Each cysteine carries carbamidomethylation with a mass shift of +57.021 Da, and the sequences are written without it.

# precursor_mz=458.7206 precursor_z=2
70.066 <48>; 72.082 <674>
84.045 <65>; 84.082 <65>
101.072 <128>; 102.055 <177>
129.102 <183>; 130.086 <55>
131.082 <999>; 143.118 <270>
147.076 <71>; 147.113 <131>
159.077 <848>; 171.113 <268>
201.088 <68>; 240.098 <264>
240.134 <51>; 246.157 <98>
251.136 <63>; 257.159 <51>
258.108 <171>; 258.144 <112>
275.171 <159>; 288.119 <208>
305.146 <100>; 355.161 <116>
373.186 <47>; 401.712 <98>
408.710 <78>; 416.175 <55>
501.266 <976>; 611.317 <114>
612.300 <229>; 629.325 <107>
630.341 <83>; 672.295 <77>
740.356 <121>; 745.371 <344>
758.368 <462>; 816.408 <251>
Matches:
  SAEQPEQK - 90%
Calculated mass: 915.4298 Da
Mass error: -3.4 ppm
Matched intensity: 70%
Bonds covered: 5 of 7
Species: Homo sapiens
Measured neutral mass: 915.427 Da
Fragment annotation: 70.066 imm P | 84.045 imm E-H2O | 84.082 imm K-NH3 | 101.072 imm Q | 102.055 imm E | 129.102 y1-H2O | 130.086 y1-NH3 | 131.082 a2 | 147.113 y1 | 159.077 b2 | 201.088 int(AE) | 240.098 int(EQ-H2O) | 251.136 y4++ | 257.159 y2-H2O | 258.108 int(EQ) | 258.144 y2-NH3 | 275.171 y2 | 288.119 b3 | 355.161 int(EQP) | 416.175 b4 | 501.266 y4 | 611.317 y5-H2O | 612.300 y5-NH3 | 629.325 y5 | 740.356 y6-H2O | 758.368 y6

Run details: The sample derives from Homo sapiens. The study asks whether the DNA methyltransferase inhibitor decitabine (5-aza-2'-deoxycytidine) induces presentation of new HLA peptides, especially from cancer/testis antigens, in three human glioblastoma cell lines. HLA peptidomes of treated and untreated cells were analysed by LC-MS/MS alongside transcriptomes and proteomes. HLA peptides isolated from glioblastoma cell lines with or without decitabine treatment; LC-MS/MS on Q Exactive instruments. The sample: material: glioblastoma cell line cells. Spectra were acquired by HCD fragmentation.